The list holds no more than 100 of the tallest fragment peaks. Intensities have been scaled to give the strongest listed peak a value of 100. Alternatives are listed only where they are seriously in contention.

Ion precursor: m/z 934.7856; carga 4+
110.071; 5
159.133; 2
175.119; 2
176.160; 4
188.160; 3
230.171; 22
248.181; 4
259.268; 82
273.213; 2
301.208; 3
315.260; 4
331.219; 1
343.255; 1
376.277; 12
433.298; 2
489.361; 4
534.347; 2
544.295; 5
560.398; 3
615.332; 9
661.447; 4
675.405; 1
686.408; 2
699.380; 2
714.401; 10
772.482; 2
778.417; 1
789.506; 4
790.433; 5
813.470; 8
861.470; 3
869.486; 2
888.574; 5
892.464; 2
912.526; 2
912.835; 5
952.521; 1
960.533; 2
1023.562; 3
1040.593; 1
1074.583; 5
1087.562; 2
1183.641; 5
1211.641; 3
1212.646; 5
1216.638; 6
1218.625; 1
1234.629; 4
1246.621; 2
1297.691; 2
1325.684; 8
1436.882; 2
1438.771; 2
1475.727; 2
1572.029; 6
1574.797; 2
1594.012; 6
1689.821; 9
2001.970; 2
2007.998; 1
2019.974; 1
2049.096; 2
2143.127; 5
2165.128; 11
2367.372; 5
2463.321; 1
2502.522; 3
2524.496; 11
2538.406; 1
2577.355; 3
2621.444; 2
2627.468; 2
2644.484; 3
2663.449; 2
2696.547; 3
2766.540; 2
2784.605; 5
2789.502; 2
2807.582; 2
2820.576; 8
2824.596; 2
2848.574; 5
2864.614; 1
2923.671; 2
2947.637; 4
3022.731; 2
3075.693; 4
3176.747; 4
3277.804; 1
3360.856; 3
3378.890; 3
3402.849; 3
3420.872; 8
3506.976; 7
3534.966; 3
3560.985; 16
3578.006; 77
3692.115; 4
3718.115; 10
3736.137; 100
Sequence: [TMT6plex]-AGGEAVVVQGDVTK[TMT6plex]EEDVK[TMT6plex]NIVQTAIK[TMT6plex] with a sodium ion in place of a proton (+21.982 Da) (unlocalised)
Confidence: strong
From protein: Glucose 1-dehydrogenase (gdh, P12310)
Protein positions: 55-81
Taxon: Bacillus subtilis
Annotation: 3736.14 parent; 230.17 whole tag; 376.28 y1; 2165.13 b17; 2524.50 y16; 714.40 b6; 615.33 b5; 813.47 b7; 2820.58 a21; 1572.03 y10; 544.30 b4; 888.57 y6; 2848.57 b21; 1212.65 b11; 789.51 y5; 3075.69 b23; 661.45 y4; 2947.64 b22; 3176.75 b24; 489.36 y2; 2696.55 y18; 560.40 y3; 1023.56 b9-NH3; 3378.89 y25; 301.21 b1; 3360.86 b26; 2824.60 y19; 2807.58 y19-NH3; 273.21 a1; 686.41 a6; 3022.73 y21; 2621.44 b19; 772.48 y5-NH3; 2923.67 y20; 1040.59 b9

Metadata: Sample source (organism): Bacillus subtilis PY79. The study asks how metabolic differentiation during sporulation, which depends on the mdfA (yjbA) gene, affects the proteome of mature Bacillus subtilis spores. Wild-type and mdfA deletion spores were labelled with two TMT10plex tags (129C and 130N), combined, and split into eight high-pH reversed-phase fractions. The sample: strain: PY79; material: mature spores; extract: high pH reversed-phase peptide fraction; fraction: 5. Peptides were generated by digestion with trypsin. Measurements were performed with Orbitrap Fusion as the instrument.